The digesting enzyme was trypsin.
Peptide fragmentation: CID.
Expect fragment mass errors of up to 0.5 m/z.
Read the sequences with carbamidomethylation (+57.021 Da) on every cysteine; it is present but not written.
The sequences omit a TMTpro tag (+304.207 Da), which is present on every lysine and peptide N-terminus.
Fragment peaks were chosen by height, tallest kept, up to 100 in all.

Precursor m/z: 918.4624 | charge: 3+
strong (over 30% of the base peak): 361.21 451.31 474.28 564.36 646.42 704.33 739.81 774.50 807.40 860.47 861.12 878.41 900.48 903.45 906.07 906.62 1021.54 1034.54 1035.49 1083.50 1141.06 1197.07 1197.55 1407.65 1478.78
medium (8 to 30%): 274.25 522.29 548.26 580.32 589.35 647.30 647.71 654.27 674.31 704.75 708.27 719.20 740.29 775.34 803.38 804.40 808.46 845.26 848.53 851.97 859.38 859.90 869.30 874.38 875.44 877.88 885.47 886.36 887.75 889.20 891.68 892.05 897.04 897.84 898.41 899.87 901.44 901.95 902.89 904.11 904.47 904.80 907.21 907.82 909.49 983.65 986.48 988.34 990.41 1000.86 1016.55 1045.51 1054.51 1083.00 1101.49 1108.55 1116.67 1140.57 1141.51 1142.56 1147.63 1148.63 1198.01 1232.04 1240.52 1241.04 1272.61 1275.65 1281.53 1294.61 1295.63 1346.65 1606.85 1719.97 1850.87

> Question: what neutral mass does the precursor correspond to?
2752.365 Da, found by subtracting 1.00728 from the m/z and multiplying the difference by 3.

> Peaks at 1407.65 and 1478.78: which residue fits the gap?
The spacing comes out at 71.13. That corresponds to alanine (A), residue mass 71.04.

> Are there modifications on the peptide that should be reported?
No, none to report.

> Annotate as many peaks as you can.
274.25 y2, 361.21 y3, 474.28 y4, 548.26 b3, 589.35 y5, 646.42 y6, 647.30 y6 iso1, 674.31 y12++, 704.33 b11++, 708.27 b4, 739.81 b12++, 774.50 y7, 775.34 y7 iso1, 804.40 b13++, 807.40 b5, 808.46 b5 iso1, 860.47 b14++, 885.47 y8-H2O, 903.45 y8, 990.41 b16++, 1021.54 b7, 1034.54 y9, 1035.49 y9 iso1, 1045.51 b17-H2O++, 1054.51 b17++, 1083.50 b18++, 1108.55 b8, 1140.57 b19++, 1147.63 y10, 1148.63 y10 iso1, 1197.55 b20++, 1240.52 b21++, 1275.65 y11, 1294.61 b10, 1295.63 b10 iso1, 1346.65 y12, 1407.65 b11, 1478.78 b12, 1606.85 b13, 1719.97 b14, 1850.87 b15

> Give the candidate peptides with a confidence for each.
GADCVLTSGEIAQIMEQGDLSVR 0.99

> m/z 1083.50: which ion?
The peak at m/z 1083.50 is b18++: the first 18 residues (GADCVLTSGEIAQIMEQG), charge 2+.

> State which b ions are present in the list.
b3, b4, b5, b7, b8, b10, b11, b12, b13, b14, b15, b16, b17, b18, b19, b20 and b21.

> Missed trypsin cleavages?
No, none.

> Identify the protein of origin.
Nuclear prelamin A recognition factor (NARF, Q9UHQ1), residues 249 to 271.